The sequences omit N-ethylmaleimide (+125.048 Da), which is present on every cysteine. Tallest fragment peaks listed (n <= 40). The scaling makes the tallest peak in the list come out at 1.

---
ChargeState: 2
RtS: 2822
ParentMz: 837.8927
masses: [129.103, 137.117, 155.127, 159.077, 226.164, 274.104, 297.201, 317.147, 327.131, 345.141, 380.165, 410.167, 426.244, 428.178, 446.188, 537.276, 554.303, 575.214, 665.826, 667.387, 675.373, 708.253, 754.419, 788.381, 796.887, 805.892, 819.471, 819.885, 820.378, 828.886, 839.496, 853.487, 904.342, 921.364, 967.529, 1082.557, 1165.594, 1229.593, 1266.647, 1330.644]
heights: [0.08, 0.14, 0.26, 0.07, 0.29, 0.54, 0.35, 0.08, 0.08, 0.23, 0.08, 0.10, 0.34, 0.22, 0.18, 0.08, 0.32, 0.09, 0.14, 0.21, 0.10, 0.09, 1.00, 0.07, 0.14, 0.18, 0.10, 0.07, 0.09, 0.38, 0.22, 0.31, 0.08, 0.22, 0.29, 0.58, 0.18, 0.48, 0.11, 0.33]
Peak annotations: 137.117 is y1-H2O; 155.127 is y1; 159.077 is b2; 226.164 is y2; 274.104 is b3; 297.201 is y3; 317.147 is a4; 327.131 is b4-H2O; 345.141 is b4; 426.244 is y4; 428.178 is b5-H2O; 446.188 is b5; 537.276 is y5-NH3; 554.303 is y5; 575.214 is b6-H2O; 665.826 is y12 2+; 667.387 is y6; 708.253 is b7; 754.419 is y7; 805.892 is prec-CH4SO 2+; 828.886 is prec-H2O 2+; 853.487 is y8; 904.342 is b9-NH3; 921.364 is b9; 967.529 is y9; 1082.557 is y10; 1165.594 is y11-CH4SO; 1229.593 is y11; 1266.647 is y12-CH4SO; 1330.644 is y12
Sequence: TGDATM[Oxidation]DNVSLQEAAK[Label:13C(6)15N(2)] (very high)
Molecular formula: C60[13C]6H111N17[15N]2O29S; Monoisotopic mass: 1673.7658 Da; Error: +3.0 ppm; Intensity explained: 88%; Backbone bonds with an ion: 14 of 15; Observed mass: 1673.771 Da

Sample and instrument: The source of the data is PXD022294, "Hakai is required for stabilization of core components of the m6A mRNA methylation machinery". Sample source (organism): Drosophila melanogaster. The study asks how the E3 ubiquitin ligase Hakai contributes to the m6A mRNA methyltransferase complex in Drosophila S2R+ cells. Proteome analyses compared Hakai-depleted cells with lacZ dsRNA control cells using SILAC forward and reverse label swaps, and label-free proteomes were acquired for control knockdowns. The sample: strain: S2R+; material: cells; silac mix: Hakai knockdown (heavy) vs lacZ control knockdown (light), forward. For digestion, trypsin was used. Instrument = Q Exactive Plus; fragmentation = HCD.